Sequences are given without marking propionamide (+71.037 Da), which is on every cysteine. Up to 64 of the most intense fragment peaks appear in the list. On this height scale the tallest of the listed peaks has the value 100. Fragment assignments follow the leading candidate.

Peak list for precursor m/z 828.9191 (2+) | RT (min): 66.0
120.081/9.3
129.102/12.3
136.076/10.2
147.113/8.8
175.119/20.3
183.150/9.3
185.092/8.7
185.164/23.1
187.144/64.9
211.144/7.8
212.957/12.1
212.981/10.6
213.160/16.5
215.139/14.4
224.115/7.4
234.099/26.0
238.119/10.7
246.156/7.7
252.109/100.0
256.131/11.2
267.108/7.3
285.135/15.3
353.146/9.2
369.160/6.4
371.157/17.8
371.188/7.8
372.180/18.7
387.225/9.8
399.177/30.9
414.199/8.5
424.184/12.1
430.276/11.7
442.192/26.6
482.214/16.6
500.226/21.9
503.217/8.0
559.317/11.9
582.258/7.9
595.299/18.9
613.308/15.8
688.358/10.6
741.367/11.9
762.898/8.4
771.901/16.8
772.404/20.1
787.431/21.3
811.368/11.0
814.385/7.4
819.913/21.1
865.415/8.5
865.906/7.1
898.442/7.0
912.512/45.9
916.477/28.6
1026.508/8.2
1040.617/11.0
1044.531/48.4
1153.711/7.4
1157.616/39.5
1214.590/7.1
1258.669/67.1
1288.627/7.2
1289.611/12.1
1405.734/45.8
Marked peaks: {"120.08": "imm. F", "175.12": "y(1)", "187.14": "int(TL-CO)", "215.14": "int(TL)", "224.12": "a(3)", "234.10": "b(3)-H2O", "246.16": "y(2)", "252.11": "b(3)", "285.14": "int(HF)", "371.19": "b(7) 2+", "399.18": "b(4)", "430.28": "y(4)", "482.21": "b(5)-H2O", "500.23": "b(5)", "559.32": "y(5)", "595.30": "b(6)-H2O", "613.31": "b(6)", "688.36": "y(6)", "741.37": "b(7)", "762.90": "y(13)-H2O 2+", "771.90": "y(13) 2+", "772.40": "y(13) 2+ 13C", "787.43": "y(7)", "819.91": "precursor-H2O 2+", "916.48": "y(8)", "1044.53": "y(9)", "1157.62": "y(10)", "1258.67": "y(11)", "1405.73": "y(12)"}
Candidate peptides:
- GGHFTLQEVEEALAR, 99%
Molecular formula: C72H113N21O24
Calculated monoisotopic mass: 1655.8267 Da
Error: -1.9 ppm
Backbone bonds with an ion: 12 of 14
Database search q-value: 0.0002
Source protein: Alanine--glyoxylate aminotransferase (AGXT, A7MBF1)
Neutral mass: 1655.824 Da
Termini: one end was not made by the enzyme

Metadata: The sample was obtained from Bos taurus. Conditions of this sample: strain: German Holstein; material: kidney cortex and medulla; medium: total mixed ration, 15% crude protein. The proteins underwent trypsin digestion. Which instrument? Q Exactive HF.